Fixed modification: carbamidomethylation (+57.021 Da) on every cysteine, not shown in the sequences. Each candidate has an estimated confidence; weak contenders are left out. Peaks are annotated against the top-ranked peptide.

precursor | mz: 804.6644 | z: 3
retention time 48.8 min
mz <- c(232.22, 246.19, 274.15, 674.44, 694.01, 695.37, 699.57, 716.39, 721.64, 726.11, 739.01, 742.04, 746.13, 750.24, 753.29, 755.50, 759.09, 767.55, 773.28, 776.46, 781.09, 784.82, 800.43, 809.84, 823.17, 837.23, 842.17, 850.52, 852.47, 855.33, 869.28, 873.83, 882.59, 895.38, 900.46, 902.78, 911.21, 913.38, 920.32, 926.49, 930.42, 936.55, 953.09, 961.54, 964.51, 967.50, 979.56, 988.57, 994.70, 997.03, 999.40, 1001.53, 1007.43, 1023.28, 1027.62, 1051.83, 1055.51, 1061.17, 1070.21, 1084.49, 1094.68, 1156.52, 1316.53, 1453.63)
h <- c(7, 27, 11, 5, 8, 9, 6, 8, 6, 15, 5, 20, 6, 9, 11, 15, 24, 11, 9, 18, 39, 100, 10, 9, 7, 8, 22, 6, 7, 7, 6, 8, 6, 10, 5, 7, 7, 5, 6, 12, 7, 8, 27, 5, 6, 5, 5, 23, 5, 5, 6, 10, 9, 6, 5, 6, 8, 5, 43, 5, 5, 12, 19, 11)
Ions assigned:
- y20++, 1070.21
- y18++, 953.09
- a2+ or y5++, 246.19
- b13++, 759.09
- y19++, 988.57
- y12+, 1316.53
- y11+, 1156.52
- b2+, 274.15
- y13+, 1453.63
- y9+, 895.38
- b13-H2O++, 750.24
- y7+, 695.37
- y10+, 1055.51
- y15++, 852.47
- y2+, 232.22
- b15-H2O++, 850.52
- b17++, 961.54
- y19-H2O++, 979.56
Peptide: CIYAGGSSYHCTCLSGFSGDGR 99%
Mods: only the fixed ones | Chemical formula: C99H146N30O35S3 | Matched intensity: 35% | Backbone bonds with an ion: 12 of 21 | Protein match: Nidogen-1 (NID1, A0A6J0T6Z0) | Protein positions: 772-793 | Neutral mass: 2410.971 Da | Stretches of unproven order: C1-I2, G5-S7, S8-Y9, L14-S15, G16-F17, S18-D20, G21-R22

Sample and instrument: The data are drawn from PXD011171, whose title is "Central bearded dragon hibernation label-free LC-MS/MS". The material is from Pogona vitticeps. The peptides come from proteins digested with trypsin. Instrument for these spectra: Orbitrap Fusion Lumos. Fragment masses are of low resolution, good to about 0.5 m/z.